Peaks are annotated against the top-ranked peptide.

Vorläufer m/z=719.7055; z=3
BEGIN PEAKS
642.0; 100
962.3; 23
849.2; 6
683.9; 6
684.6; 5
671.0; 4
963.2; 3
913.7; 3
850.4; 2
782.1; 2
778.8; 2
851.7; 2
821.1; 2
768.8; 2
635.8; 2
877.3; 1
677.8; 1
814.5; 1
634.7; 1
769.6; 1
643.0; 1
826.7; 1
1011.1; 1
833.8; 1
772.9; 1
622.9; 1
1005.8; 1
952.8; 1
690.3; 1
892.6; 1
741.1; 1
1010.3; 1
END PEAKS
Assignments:
  683.9 y12++
  849.2 y15++
  913.7 y16++
  962.3 y17++
  642.0 y17+++
  671.0 y18+++
Likeliest peptide: FSPEC[+57.0215]AVVLLEHLDTAVTR (high, 90%)
Molecular formula: C95H153N25O30S
Error: +0.5 ppm
Intensity explained: 77%
Backbone bonds with an ion: 5 of 18
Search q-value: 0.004
Protein: Polynucleotide 5'-hydroxyl-kinase NOL9 (NOL9, A0A8V0Z2D6)
Protein's organism: Gallus gallus
Neutral mass: 2156.095 Da

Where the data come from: The sample is from Gallus gallus. The protease here was trypsin. Instrument for these spectra: LTQ Orbitrap Velos. Low-resolution MS/MS; allow 0.5 m/z on fragment masses.